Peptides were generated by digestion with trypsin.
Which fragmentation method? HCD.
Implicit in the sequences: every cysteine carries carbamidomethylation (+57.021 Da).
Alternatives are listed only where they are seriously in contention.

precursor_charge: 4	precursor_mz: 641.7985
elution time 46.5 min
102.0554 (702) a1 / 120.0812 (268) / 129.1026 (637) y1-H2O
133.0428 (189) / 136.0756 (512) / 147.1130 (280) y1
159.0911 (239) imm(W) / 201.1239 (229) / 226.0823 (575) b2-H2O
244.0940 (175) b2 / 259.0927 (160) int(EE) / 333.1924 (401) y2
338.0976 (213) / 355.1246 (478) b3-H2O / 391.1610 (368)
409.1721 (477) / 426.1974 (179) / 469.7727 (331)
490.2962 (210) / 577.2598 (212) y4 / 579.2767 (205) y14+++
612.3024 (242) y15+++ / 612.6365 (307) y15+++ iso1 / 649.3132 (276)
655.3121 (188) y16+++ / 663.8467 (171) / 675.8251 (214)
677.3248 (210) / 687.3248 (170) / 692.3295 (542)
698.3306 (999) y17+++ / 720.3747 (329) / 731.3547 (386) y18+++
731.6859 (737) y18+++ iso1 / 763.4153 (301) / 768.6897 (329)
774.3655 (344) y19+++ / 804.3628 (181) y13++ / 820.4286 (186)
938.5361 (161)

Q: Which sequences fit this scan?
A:
- ENEVEEVKEEGPKEM[+15.9949]TLDEWK (99%)

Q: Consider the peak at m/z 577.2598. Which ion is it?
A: m/z 577.2598 is labelled y4, which refers to the last 4 residues (DEWK), charge 1+.

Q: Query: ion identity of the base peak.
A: The peak at m/z 698.3306 is assigned to y17+++, which represents the last 17 residues (EEVKEEGPKEMTLDEWK), charge 3+.

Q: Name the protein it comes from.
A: SERPINE1 mRNA-binding protein 1 (SERBP1, Q8NC51), residues 274 to 294.

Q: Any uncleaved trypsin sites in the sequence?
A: 2 found, after K8 and K13.